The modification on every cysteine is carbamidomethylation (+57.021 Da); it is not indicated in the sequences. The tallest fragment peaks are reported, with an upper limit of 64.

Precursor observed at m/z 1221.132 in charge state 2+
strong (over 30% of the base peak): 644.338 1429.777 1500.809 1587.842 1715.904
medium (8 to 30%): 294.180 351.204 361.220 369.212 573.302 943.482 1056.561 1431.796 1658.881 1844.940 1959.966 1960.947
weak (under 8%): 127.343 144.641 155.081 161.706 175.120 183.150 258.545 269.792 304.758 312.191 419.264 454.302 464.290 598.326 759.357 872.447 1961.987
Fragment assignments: b2 = 155.081, y1 = 175.120, internal PLT-H2O = 294.180, internal PLT = 312.191, b4-H2O = 351.204, y3 = 361.220, b4 = 369.212, b5-H2O = 464.290, y5 = 573.302, y6 = 644.338, y7 = 759.357, y8 = 872.447, y9 = 943.482, y10 = 1056.561, y13 = 1429.777, y14 = 1500.809, y15 = 1587.842, y16 = 1658.881, y17 = 1715.904, y18 = 1844.940, y19 = 1959.966
Best match: GPLTIDEGASAPLYLALDAPDSVR
Confidence: very strong
Also possible: -
Modified residues: none | Formula: C108H173N27O37 | Theoretical neutral mass: 2440.2486 Da | Matched intensity: 88% | Bonds covered: 17 of 23 | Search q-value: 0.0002 | Protein: carbonyl reductase (NADPH) (LOC113497934, A0A7E5VZ36) | Protein positions: 232-255

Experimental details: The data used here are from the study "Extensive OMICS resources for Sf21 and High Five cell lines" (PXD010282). Species listed for the study: Spodoptera frugiperda and Trichoplusia ni. The sample: strain: High Five; material: cells; extract: tryptic peptides, high pH reversed-phase prefractionated; method: MaxQuant Andromeda peak list, HCD FTMS. The sample was digested using trypsin. Where isotope peaks gave a fragment's charge, it was converted to its singly charged m/z.